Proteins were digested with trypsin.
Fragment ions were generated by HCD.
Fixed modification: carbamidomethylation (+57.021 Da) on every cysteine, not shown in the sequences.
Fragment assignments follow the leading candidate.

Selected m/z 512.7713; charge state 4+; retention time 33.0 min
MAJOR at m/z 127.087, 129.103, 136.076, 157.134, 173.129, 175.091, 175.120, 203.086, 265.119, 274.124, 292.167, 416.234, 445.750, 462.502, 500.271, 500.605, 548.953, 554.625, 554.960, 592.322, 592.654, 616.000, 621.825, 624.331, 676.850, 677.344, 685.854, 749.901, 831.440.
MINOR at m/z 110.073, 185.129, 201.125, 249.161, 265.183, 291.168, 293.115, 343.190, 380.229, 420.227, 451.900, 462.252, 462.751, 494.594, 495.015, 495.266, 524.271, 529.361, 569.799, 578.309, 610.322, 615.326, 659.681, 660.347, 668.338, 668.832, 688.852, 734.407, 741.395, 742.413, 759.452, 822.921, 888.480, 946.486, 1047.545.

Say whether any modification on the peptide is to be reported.
No, none.

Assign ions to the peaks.
110.073 [H immonium], 136.076 [Y immonium], 157.134 [int(AI-CO)], 175.091 [a2], 175.120 [y1], 185.129 [int(AI)], 203.086 [b2], 265.183 [y4²⁺], 274.124 [b3], 292.167 [int(YK)], 343.190 [y8³⁺], 380.229 [y6²⁺], 420.227 [int(YKQ)], 445.750 [y7²⁺], 462.252 [y15⁴⁺], 462.502 [y15⁴⁺ M+1], 462.751 [y15⁴⁺ M+2], 495.015 [y16⁴⁺], 495.266 [y16⁴⁺ M+1], 500.271 [y12³⁺], 500.605 [y12³⁺ M+1], 529.361 [y4], 554.625 [y13³⁺], 554.960 [y13³⁺ M+1], 569.799 [y9-NH3²⁺], 578.309 [y9²⁺], 592.322 [y14³⁺], 592.654 [y14³⁺ M+1], 616.000 [y15³⁺], 621.825 [y10²⁺], 659.681 [y16³⁺], 676.850 [y11-H2O²⁺], 677.344 [y11-NH3²⁺], 685.854 [y11²⁺], 741.395 [y12-NH3²⁺], 749.901 [y12²⁺], 759.452 [y6], 822.921 [y13-NH3²⁺], 831.440 [y13²⁺]

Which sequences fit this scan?
  AMAIYKQSQHMTEVVRR, probability 0.99